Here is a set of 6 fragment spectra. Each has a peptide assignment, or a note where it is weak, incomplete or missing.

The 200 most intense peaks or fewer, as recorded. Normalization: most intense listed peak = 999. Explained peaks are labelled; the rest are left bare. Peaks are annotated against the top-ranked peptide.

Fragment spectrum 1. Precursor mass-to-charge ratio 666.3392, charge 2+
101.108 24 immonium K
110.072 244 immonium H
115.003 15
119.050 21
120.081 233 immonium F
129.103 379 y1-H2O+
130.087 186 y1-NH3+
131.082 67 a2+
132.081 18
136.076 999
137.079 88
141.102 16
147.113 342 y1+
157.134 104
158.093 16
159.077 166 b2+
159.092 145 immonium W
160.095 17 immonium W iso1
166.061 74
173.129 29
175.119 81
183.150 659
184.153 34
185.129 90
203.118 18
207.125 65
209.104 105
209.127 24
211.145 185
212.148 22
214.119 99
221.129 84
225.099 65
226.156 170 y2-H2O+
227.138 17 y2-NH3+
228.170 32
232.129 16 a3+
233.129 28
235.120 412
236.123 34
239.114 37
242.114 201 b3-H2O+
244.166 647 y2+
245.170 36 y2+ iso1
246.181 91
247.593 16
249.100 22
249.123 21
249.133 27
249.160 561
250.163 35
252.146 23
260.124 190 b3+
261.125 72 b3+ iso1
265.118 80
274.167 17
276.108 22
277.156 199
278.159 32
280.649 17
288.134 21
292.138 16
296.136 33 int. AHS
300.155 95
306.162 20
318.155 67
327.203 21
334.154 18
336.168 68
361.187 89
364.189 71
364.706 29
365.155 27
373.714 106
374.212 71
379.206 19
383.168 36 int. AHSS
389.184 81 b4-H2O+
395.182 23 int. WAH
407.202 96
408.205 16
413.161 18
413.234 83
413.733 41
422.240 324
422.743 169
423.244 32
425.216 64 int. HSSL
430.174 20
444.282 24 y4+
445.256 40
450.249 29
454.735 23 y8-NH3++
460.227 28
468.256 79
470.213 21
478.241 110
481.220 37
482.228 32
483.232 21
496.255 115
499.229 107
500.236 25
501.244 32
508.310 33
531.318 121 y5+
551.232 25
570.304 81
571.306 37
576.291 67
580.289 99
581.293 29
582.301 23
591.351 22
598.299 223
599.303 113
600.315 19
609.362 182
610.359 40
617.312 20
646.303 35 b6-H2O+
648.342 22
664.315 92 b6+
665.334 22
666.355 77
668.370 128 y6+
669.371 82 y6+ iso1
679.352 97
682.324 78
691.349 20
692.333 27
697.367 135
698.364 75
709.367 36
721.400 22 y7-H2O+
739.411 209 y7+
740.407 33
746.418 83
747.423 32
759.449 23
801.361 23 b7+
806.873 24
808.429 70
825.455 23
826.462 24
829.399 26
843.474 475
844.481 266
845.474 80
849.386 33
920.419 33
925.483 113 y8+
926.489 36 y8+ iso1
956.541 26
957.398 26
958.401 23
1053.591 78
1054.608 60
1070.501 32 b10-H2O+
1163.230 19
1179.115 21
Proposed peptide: TGTFWAHSSLPK
How sure: almost certain
Mass error: -2.4 ppm
Species: Neurospora crassa

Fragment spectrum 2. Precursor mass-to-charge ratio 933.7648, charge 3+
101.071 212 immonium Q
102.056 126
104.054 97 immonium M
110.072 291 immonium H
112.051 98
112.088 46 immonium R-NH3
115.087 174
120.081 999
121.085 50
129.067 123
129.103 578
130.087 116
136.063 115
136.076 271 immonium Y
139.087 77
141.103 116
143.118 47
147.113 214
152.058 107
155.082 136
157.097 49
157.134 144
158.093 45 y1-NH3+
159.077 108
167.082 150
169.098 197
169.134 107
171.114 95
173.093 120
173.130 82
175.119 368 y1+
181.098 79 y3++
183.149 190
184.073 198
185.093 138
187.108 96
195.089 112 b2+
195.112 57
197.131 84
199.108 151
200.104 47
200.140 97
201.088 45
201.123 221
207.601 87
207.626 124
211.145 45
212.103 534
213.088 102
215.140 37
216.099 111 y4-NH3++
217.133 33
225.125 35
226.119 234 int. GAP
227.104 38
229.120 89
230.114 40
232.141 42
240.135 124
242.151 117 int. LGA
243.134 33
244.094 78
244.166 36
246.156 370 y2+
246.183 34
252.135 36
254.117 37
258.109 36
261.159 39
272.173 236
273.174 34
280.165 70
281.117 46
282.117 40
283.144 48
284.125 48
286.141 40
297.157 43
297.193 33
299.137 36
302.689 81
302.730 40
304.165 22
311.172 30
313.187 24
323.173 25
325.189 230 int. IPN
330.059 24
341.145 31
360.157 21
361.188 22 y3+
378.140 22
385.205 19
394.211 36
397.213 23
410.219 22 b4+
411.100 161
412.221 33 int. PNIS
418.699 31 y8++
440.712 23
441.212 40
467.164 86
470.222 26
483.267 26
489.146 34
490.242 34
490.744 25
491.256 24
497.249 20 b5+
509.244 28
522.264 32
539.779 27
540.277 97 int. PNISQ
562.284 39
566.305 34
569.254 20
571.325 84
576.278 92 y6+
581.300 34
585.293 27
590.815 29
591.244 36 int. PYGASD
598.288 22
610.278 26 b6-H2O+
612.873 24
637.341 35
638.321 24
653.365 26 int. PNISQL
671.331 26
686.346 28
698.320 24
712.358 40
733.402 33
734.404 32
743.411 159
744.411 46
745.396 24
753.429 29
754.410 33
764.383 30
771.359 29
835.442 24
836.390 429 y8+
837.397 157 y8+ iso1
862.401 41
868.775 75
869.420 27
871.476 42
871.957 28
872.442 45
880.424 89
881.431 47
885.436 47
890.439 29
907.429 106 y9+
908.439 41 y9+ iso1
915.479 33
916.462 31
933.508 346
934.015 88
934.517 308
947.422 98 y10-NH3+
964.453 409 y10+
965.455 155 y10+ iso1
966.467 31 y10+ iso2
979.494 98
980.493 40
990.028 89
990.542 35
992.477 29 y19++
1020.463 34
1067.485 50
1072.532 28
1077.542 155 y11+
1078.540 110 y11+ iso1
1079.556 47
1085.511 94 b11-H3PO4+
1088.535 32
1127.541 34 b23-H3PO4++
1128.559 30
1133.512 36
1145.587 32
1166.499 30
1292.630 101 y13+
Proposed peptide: GHSKSMSTSS(ph)IPNISQLGAPYGASDAR
How sure: less likely
Competing matches: GHSKS(ph)MSTSSIPNISQLGAPYGASDAR (less likely); GHS(ph)KSMSTSSIPNISQLGAPYGASDAR (less likely); GHSKSMS(ph)TSSIPNISQLGAPYGASDAR (less likely)

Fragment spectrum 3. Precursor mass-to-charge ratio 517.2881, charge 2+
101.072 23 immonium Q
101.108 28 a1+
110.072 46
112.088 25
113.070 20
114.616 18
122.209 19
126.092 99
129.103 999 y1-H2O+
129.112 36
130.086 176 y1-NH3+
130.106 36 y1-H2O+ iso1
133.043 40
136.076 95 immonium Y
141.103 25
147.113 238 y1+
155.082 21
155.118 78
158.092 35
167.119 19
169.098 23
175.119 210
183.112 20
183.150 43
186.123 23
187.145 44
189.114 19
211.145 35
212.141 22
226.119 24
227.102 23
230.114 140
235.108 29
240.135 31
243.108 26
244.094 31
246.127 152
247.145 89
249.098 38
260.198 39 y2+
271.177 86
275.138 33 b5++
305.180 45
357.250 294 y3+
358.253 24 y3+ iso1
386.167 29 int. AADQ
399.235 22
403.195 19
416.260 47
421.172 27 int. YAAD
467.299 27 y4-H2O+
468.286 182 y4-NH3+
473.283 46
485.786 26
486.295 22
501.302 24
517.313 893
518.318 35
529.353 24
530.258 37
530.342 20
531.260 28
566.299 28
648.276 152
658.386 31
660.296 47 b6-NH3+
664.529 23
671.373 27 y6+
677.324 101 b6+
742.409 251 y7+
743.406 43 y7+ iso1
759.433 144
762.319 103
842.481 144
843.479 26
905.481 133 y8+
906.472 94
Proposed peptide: KYAADQPLK
How sure: almost certain
Mass error: +1.2 ppm
Species: Neurospora crassa

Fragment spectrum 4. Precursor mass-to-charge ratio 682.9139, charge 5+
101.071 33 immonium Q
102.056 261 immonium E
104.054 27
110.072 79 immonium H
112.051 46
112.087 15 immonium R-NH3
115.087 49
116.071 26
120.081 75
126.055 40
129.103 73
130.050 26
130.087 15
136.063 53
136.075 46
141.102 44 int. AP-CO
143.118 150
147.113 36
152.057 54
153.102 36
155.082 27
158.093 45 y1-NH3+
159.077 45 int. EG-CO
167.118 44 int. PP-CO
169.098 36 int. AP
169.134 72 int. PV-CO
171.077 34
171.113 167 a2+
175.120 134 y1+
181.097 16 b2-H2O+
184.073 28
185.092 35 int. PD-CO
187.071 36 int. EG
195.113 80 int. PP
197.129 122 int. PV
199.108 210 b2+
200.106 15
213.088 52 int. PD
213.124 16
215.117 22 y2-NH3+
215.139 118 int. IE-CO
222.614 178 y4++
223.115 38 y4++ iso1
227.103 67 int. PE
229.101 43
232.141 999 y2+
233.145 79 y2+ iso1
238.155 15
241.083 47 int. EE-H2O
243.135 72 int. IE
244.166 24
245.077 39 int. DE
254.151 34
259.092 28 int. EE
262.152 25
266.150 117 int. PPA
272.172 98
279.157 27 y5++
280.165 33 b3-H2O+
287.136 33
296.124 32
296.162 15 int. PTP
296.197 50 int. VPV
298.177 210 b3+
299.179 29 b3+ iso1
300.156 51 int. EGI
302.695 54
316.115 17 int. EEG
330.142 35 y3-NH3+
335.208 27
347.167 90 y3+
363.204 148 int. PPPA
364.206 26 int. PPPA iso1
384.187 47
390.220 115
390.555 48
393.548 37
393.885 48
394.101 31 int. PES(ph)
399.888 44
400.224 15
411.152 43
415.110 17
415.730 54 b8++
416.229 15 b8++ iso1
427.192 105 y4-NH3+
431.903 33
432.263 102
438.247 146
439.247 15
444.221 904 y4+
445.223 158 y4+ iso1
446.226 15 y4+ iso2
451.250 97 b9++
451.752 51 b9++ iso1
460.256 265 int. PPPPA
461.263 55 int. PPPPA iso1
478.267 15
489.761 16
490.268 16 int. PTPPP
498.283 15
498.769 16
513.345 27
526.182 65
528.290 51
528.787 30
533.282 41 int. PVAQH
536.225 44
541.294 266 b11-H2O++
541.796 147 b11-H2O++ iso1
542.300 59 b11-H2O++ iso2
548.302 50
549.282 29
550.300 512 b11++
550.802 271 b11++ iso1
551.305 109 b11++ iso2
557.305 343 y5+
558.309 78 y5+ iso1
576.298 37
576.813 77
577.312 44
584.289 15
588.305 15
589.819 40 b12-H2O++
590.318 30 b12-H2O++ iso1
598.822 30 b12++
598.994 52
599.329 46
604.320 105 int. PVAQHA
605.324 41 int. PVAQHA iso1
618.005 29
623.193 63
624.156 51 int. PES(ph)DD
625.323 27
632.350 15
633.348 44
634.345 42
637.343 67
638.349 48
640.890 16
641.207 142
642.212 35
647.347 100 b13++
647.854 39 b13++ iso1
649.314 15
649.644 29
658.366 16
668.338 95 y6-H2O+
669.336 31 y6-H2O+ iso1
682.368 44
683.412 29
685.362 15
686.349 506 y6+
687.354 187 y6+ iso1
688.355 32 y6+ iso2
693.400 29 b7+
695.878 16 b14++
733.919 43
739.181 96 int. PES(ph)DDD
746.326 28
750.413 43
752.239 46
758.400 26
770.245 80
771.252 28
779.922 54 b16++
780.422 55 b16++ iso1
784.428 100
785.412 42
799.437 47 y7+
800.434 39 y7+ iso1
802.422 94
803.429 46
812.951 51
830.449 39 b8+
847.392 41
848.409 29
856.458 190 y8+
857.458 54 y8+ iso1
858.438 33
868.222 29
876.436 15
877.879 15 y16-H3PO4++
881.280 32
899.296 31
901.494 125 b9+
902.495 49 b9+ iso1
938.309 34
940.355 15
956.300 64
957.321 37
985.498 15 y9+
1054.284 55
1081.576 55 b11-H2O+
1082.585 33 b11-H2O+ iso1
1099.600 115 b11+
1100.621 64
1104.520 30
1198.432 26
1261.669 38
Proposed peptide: TPVPVAQHAPTPPPPAPES(ph)DDDEEGIEIPDGR
How sure: more likely than not
Competing matches: TPVPVAQHAPT(ph)PPPPAPESDDDEEGIEIPDGR (less likely)
Species: Neurospora crassa

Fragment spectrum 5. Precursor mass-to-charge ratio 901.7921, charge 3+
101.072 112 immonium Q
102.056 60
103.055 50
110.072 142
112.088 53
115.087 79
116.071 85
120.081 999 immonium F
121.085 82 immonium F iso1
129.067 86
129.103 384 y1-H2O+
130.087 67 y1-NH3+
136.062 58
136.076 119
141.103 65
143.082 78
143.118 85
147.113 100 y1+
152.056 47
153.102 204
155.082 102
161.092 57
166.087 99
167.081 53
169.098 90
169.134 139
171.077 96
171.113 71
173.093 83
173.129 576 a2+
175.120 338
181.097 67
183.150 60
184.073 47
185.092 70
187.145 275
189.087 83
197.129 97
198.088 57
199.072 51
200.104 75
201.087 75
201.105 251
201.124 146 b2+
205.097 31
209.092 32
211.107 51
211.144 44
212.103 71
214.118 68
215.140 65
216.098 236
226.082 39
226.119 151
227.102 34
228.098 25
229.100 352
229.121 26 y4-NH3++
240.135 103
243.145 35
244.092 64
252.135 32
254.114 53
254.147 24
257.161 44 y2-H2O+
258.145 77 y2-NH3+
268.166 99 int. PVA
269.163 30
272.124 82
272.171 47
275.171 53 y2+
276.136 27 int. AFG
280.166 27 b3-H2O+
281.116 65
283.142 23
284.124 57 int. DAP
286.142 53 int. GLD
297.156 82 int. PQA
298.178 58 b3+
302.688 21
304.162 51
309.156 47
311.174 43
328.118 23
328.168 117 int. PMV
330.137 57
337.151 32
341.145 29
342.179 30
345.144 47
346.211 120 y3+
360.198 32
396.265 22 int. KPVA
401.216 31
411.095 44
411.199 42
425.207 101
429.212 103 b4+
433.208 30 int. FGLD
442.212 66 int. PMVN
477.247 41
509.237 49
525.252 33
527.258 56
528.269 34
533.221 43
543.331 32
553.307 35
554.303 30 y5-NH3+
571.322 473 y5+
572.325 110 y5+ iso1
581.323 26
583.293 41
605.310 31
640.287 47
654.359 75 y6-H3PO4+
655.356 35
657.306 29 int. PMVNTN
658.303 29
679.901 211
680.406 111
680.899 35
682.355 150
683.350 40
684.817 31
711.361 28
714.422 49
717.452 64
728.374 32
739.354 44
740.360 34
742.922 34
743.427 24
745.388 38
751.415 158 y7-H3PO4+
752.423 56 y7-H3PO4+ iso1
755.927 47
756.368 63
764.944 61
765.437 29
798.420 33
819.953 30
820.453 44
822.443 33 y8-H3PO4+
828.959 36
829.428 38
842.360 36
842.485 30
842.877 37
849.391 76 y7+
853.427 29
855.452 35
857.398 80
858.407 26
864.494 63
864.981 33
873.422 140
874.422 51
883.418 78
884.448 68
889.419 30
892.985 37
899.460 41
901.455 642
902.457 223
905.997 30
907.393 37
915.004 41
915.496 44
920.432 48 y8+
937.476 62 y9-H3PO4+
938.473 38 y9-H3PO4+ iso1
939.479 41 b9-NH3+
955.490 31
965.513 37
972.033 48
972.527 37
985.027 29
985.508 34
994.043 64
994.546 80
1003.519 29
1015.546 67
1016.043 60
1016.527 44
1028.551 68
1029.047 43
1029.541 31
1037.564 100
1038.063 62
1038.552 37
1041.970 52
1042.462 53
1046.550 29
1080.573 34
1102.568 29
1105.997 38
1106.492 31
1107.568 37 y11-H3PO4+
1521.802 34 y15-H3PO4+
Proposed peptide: SLPMVNTNVKPVAFGLDAPT(ph)PQAQK
How sure: highly likely
Mass error: +1.5 ppm
Species: Neurospora crassa

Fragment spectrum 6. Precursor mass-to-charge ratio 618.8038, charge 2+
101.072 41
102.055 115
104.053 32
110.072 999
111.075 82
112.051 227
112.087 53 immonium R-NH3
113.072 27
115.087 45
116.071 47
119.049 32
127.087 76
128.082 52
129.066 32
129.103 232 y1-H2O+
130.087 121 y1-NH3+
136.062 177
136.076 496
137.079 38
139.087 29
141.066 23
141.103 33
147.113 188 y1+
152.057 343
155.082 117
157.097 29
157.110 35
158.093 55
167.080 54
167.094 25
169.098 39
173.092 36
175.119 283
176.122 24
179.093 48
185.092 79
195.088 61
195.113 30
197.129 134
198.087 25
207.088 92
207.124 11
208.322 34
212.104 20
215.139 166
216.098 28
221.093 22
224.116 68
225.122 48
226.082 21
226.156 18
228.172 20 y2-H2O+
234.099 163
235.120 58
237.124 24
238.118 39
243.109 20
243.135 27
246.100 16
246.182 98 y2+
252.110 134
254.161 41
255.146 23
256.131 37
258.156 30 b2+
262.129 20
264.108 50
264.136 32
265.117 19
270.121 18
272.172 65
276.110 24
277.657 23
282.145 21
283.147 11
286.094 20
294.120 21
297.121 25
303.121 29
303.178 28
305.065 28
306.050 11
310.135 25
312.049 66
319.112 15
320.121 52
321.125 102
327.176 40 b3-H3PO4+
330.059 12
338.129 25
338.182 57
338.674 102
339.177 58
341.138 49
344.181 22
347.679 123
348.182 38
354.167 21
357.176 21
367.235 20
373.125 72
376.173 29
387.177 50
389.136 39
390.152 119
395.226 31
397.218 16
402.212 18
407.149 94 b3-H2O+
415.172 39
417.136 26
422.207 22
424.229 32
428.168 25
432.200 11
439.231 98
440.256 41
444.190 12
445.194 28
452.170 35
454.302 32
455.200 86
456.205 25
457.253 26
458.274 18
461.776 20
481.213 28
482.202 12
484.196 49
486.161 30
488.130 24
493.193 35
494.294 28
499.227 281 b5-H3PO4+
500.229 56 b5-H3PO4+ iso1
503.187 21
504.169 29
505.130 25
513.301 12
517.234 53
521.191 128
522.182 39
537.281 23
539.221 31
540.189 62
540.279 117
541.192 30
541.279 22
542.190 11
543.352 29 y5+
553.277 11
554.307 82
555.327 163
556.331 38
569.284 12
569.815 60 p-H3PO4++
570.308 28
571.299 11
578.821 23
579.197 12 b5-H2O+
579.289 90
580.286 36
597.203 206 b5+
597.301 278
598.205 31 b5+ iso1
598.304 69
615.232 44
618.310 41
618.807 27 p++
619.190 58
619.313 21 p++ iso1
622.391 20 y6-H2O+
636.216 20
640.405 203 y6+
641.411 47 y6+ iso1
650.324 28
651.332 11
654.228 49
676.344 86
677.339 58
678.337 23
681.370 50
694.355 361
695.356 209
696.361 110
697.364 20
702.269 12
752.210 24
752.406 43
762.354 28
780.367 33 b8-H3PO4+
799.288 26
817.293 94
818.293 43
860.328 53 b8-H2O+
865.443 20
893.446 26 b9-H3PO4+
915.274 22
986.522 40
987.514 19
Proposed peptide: RTS(ph)GDPPSIVK
How sure: highly likely
Mass error: +1.6 ppm
Species: Neurospora crassa

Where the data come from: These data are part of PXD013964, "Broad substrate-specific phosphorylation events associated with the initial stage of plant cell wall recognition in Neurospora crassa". Taxonomy: Neurospora crassa. Cleavage enzyme: trypsin. Data were collected on Q Exactive.